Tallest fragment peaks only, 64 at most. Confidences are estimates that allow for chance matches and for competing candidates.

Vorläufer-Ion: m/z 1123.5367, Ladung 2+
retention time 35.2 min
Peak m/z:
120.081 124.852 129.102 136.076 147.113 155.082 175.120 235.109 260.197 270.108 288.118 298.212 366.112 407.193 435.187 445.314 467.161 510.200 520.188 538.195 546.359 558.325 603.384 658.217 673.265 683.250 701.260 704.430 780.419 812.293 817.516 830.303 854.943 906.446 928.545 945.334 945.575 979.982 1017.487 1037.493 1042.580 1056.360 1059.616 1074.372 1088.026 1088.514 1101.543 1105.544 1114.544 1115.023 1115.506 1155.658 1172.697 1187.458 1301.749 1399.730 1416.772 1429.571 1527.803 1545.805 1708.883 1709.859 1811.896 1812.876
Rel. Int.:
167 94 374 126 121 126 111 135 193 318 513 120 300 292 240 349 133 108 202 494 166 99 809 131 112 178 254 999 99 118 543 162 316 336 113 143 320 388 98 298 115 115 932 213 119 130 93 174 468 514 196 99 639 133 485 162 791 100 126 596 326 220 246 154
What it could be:
1) ATDFCYEDELNQLTGTGKLK	very high
Precursor mass error: +0.7 ppm | Explained intensity: 89% | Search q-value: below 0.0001 | Observed mass: 2245.059 Da | Stretches of unproven order: G17-K18
Fragment matches: 147.113 -> y1, 260.197 -> y2, 445.314 -> y4, 546.359 -> y5, 603.384 -> y6, 704.430 -> y7, 817.516 -> y8, 945.575 -> y9, 1059.616 -> y10, 1172.697 -> y11, 1301.749 -> y12, 1416.772 -> y13, 1545.805 -> y14, 1708.883 -> y15, 854.943 -> y15^2, 1811.896 -> y16, 906.446 -> y16^2, 979.982 -> y17^2, 1037.493 -> y18^2, 1088.026 -> y19^2, 288.118 -> b3, 435.187 -> b4, 538.195 -> b5, 701.260 -> b6, 830.303 -> b7, 945.334 -> b8, 1074.372 -> b9, 1187.458 -> b10, 1429.571 -> b12, 129.102 -> y1-H2O, 928.545 -> y9-NH3, 1042.580 -> y10-NH3, 1399.730 -> y13-NH3, 1527.803 -> y14-H2O, 155.082 -> b2-H2O, 270.108 -> b3-H2O, 520.188 -> b5-H2O, 683.250 -> b6-H2O, 812.293 -> b7-H2O, 1056.360 -> b9-H2O, 407.193 -> a4, 510.200 -> a5, 673.265 -> a6, 1114.544 -> p-H2O^2, 1115.023 -> p-NH3^2, 366.112 -> internal-DFC, 467.161 -> internal-TDFC, 120.081 -> Imm-F, 136.076 -> Imm-Y

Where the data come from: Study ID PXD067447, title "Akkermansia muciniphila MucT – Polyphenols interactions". Sample from Akkermansia muciniphila ATCC BAA-835. Recorded for this sample: strain: MucT (ATCC BAA-835); material: cells; medium: basal medium; treatment: vehicle control; time: 12 h. The digestion used trypsin. Instrument used: Orbitrap Exploris 480. Fragmentation used: HCD.